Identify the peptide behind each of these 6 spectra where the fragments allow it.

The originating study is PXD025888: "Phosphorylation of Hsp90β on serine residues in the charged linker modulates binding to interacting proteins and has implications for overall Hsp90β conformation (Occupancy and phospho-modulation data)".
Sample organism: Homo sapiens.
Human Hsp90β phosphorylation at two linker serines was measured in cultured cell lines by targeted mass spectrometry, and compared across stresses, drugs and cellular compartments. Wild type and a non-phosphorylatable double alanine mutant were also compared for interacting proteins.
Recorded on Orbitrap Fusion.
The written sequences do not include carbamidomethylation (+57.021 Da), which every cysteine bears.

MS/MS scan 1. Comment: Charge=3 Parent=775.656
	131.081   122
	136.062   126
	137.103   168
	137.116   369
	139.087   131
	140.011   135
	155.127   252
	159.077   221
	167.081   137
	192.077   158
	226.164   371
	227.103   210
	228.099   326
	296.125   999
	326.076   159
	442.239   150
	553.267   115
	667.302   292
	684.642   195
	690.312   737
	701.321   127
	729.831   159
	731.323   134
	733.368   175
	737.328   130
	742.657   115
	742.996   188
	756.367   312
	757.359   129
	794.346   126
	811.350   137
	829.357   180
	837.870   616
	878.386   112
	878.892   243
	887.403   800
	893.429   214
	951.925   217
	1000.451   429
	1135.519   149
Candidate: SAS(ph)PEVSEGHENQHGQESEAK(+8)
Assignment confidence: 0.95
Fragment ions: y1 +K(+8) 155.127 | y2 +A 226.164 | y4 +SE 442.239 | y7 +GQE 756.367 | y8 +H 893.429 | y10 +NQ 1135.519 | y12 2+ +HE 701.321 | y13 2+ +G 729.831 | y14 2+ +E 794.346 | y15 2+ +S 837.870 | y16 2+ +V 887.403 | y17 2+ +E 951.925 | y18 2+ +P 1000.451 | y18 3+ 667.302 | b2 +SA 159.077 | b3 +S(ph) 326.076 | y1-H2O 137.116 | y15-NH3 2+ 829.357 | y16-H2O 2+ 878.386 | y16-NH3 2+ 878.892 | b3-H3PO4 228.099 | b6-H3PO4 553.267 | a2 131.081 | p-H3PO4 3+ 742.996 | PE internal 227.103 | y7 iso1 757.359

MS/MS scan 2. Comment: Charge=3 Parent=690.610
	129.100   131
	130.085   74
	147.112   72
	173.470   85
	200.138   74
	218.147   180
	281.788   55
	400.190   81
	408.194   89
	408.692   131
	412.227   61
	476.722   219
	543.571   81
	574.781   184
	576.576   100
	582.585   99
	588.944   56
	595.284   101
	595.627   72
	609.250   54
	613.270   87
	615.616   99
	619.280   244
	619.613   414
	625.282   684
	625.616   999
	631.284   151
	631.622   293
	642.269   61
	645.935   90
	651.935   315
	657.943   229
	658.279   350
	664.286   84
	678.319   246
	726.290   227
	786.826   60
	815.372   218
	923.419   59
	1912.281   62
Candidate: SS(ph)SRPCS(ph)PVHHHEGHAK
Assignment confidence: 0.35
Close rivals: S(ph)SSRPCS(ph)PVHHHEGHAK (confidence 0.35); SSS(ph)RPCS(ph)PVHHHEGHAK (confidence 0.25)
The doubt is over which residue is modified.
Fragment ions for the first candidate: y1 +K 147.112 | y2 +A 218.147 | y4 +GH 412.227 | y6 +HE 678.319 | y7 +H 815.372 | y7 2+ 408.194 | y8 2+ +H 476.722 | y10 2+ +PV 574.781 | y11 2+ +S(ph) 658.279 | y13 2+ +PC 786.826 | y1-H2O 129.100 | y1-NH3 130.085 | y2-H2O 200.138 | b4-H3PO4 400.190 | p-H3PO4 3+ 657.943

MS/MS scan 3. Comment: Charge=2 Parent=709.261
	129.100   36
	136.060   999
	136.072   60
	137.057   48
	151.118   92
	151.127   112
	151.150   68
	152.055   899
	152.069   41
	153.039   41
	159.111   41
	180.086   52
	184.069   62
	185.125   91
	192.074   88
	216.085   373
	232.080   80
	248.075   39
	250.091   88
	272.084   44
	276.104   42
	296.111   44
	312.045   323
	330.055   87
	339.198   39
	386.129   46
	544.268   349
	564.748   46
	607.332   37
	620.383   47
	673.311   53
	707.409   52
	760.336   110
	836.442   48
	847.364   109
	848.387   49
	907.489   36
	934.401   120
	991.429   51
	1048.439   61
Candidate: S(ph)DSGGSSSEPFDR(+10)
Assignment confidence: 0.75
Close rivals: SDS(ph)GGSSSEPFDR(+10) (confidence 0.25)
The doubt is over which residue is modified.
Fragment ions for the first candidate: y1 +R(+10) 185.125 | y4 +PFD 544.268 | y5 +E 673.311 | y6 +S 760.336 | y7 +S 847.364 | y8 +S 934.401 | y9 +G 991.429 | y10 +G 1048.439 | b3-H3PO4 272.084 | b5-H3PO4 386.129

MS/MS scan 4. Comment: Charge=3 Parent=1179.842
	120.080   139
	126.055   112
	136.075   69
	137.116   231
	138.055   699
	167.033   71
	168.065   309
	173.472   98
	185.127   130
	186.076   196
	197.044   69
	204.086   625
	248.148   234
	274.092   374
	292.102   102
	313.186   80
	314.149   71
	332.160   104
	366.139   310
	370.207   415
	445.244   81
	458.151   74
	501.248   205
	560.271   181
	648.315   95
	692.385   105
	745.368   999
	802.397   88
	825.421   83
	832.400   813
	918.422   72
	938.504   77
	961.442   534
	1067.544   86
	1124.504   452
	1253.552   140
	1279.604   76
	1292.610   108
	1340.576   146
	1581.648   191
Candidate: no peptide assigned

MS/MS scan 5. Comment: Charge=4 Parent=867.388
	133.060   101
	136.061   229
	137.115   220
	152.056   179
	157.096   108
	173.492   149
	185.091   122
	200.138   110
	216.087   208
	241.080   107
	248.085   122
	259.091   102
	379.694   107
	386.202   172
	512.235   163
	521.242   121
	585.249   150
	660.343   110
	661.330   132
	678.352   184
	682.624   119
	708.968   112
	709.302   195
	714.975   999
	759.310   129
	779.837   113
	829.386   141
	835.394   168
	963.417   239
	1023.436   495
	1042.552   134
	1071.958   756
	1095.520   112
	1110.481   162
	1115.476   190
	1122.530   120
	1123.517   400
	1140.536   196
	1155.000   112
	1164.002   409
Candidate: not identified

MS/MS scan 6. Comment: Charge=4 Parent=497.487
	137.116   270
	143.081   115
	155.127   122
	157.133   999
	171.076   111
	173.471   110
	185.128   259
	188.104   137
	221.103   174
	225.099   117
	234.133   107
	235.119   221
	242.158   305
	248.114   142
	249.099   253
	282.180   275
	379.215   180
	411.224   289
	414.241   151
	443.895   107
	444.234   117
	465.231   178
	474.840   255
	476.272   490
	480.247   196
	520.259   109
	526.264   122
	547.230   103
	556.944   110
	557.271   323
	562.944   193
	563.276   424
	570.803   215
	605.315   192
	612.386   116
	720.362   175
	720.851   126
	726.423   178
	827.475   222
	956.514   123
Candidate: ALQHTES(ph)PSETNK(+8)PHSK(+8)
Assignment confidence: 0.98
Fragment ions: y1 +K(+8) 155.127 | y2 +S 242.158 | y3 +H 379.215 | y4 +P 476.272 | y5 +K(+8) 612.386 | y6 +N 726.423 | y7 +T 827.475 | y7 2+ 414.241 | y8 +E 956.514 | y10 2+ +PS 570.803 | b2 +AL 185.128 | y1-H2O 137.116 | y11-H3PO4 2+ 605.315 | y13-H3PO4 2+ 720.362 | a2 157.133 | HS internal 225.099 | PH internal 235.119